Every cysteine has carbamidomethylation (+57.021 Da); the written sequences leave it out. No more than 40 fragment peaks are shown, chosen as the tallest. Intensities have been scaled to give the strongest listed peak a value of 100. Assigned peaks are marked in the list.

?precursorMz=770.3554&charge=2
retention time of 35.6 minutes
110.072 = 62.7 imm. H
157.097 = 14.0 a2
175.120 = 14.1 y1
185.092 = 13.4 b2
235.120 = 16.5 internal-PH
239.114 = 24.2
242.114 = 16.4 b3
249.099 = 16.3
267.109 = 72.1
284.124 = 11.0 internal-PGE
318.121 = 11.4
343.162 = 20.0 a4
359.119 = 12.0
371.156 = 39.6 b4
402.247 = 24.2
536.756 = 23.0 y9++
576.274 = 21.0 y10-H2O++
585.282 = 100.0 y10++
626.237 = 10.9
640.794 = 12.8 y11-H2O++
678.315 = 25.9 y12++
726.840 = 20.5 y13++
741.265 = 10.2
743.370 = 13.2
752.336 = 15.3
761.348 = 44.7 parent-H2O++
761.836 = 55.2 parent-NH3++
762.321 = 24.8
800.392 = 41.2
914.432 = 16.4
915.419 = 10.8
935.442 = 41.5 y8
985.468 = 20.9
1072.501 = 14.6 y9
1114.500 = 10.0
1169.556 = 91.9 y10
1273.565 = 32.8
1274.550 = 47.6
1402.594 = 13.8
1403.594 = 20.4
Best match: SPGEPHSENIETSR (very high, 99%)
PTMs: none
Elemental formula: C62H98N20O26
Calculated mass: 1538.6961 Da
Matched intensity: 59%
Bond coverage: 7 of 13
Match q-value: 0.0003
Observed mass: 1538.696 Da

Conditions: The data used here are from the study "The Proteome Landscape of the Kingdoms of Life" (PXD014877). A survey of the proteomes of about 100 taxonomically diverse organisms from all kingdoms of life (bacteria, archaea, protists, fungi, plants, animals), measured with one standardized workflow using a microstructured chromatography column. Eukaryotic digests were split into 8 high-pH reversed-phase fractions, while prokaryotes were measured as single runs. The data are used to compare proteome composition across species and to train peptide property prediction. Sample details: organism: Gallus gallus; fraction: high-pH fraction 7. Protein cleavage by trypsin. Acquired on Q Exactive with HCD.